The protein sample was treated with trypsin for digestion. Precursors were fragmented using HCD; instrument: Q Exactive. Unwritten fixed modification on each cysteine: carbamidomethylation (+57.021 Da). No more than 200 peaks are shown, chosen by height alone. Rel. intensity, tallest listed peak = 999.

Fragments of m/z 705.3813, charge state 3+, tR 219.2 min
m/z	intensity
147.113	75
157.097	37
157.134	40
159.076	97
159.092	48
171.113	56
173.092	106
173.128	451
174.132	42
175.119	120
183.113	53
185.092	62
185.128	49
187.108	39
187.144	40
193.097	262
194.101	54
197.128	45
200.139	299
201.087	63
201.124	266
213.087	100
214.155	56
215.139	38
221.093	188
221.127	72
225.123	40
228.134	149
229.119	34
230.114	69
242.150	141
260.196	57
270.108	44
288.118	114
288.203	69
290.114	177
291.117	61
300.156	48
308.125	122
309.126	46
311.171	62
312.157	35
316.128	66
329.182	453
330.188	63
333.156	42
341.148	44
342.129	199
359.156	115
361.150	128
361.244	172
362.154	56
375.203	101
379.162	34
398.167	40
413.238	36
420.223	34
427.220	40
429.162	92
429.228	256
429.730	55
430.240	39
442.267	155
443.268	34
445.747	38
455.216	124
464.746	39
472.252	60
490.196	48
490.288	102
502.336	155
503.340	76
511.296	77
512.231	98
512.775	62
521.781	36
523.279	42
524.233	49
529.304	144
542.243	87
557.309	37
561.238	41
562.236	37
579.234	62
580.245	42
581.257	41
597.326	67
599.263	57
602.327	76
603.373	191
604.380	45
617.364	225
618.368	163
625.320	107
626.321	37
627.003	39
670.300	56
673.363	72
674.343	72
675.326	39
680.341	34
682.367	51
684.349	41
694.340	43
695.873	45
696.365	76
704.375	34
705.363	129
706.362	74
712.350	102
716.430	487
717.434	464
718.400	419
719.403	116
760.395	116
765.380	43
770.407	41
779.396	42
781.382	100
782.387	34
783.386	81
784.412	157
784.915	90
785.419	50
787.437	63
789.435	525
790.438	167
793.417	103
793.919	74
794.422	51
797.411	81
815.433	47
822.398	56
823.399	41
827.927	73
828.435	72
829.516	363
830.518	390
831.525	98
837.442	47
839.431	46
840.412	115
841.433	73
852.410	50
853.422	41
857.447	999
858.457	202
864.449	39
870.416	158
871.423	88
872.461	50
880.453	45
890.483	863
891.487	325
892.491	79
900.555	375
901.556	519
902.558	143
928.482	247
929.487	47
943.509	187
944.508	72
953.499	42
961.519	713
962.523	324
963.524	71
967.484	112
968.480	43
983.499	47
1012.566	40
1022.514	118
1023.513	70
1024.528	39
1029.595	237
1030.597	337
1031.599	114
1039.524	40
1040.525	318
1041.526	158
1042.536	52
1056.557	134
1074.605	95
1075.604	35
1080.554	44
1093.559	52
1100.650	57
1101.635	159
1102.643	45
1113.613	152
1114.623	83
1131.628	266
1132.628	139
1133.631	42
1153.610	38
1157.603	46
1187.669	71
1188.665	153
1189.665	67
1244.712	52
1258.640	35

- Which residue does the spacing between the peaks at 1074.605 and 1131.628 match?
  Spacing 57.023 -> glycine (G), residue mass 57.021.

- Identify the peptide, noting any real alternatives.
  SLQLSPDELGLATADLETLK (confidence 0.99)

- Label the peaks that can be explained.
  147.113 is y1 | 260.196 is y2 | 361.244 is y3 | 490.288 is y4 | 603.373 is y5 | 718.400 is y6 | 789.435 is y7 | 890.483 is y8 | 445.747 is y8++ | 961.519 is y9 | 1074.605 is y10 | 1131.628 is y11 | 1244.712 is y12 | 793.417 is y15++ | 201.124 is b2 | 329.182 is b3 | 442.267 is b4 | 529.304 is b5 | 870.416 is b8 | 983.499 is b9 | 1040.525 is b10 | 1153.610 is b11 | 943.509 is y9-H2O | 1113.613 is y11-H2O | 557.309 is y11-H2O++ | 784.412 is y15-H2O++ | 827.927 is y16-H2O++ | 183.113 is b2-H2O | 311.171 is b3-H2O | 312.157 is b3-NH3 | 852.410 is b8-H2O | 1022.514 is b10-H2O | 173.128 is a2 | 242.150 is internal GLA | 270.108 is internal TAD-H2O | 288.118 is internal TAD | 300.156 is internal ELG | 342.129 is internal PDE | 359.156 is internal ATAD | 413.238 is internal ELGL | 429.162 is internal SPDE | 455.216 is internal PDEL | 512.231 is internal PDELG | 625.320 is internal PDELGL | 174.132 is a2 isotope | 330.188 is b3 isotope | 443.268 is b4 isotope | 604.380 is y5 isotope | 626.321 is internal PDELGL isotope | 719.403 is y6 isotope | 784.915 is y15-H2O++ isotope | 785.419 is y15-H2O++ 2nd isotope | 790.438 is y7 isotope | 793.919 is y15++ isotope | 794.422 is y15++ 2nd isotope | 828.435 is y16-H2O++ isotope | 871.423 is b8 isotope | 891.487 is y8 isotope | 892.491 is y8 2nd isotope | 944.508 is y9-H2O isotope | 962.523 is y9 isotope | 963.524 is y9 2nd isotope | 1023.513 is b10-H2O isotope | 1041.526 is b10 isotope | 1042.536 is b10 2nd isotope | 1075.604 is y10 isotope | 1114.623 is y11-H2O isotope | 1132.628 is y11 isotope | 1133.631 is y11 2nd isotope
Probably mixed in: GYSAEAIVDTILR (2+, m/z 704.38): 175.119 is y1 | 221.093 is b2 | 288.203 is y2 | 308.125 is b3 | 379.162 is b4 | 502.336 is y4 | 617.364 is y5 | 716.430 is y6 | 829.516 is y7 | 900.555 is y8 | 1029.595 is y9 | 1187.669 is y11